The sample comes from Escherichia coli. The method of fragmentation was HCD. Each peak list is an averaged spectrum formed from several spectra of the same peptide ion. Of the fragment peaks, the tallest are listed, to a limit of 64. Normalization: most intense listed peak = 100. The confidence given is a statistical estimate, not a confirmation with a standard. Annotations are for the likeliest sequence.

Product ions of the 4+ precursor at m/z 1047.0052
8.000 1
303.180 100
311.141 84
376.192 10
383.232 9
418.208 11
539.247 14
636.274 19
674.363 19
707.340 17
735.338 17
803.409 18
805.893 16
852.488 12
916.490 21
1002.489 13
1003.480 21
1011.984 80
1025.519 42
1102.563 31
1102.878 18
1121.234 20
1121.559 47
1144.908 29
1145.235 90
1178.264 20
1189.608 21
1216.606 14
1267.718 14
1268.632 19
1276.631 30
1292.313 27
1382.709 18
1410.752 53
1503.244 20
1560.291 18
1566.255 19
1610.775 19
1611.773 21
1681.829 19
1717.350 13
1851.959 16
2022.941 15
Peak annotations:
y(2)	303.180
y(3)	418.208
y(5)	674.363
y(6)	803.409
y(7)	916.490
y(8)	1102.563
y(9)	1189.608
y(10)	1276.631
y(13)	1610.775
y(13) 2+	805.893
y(16)	2022.941
y(16) 2+	1011.984
y(25) 2+	1503.244
y(25) 3+	1002.489
y(28) 3+	1121.234
y(29) 3+	1144.908
y(33) 3+	1292.313
b(2)	311.141
b(4)	539.247
b(18) 2+	1025.519
y(16)-NH3 2+	1003.480
b(5)-H2O	636.274
b(6)-H2O	735.338
b(20)-H2O 2+	1121.559
internal FLD	376.192
y(29) 3+ iso1	1145.235
y(13) iso1	1611.773
Interpretation: YFLDN[Deamidated]VAGWILELDRGEGIPWEGNYSSWLEQKDQR (0.80); YFLDNVAGWILELDR[Deamidated]GEGIPWEGNYSSWLEQKDQR (0.05)
Localization is not certain.
Protein match: Energy-dependent translational throttle protein EttA (ettA, P0A9W3)
Location: 220-254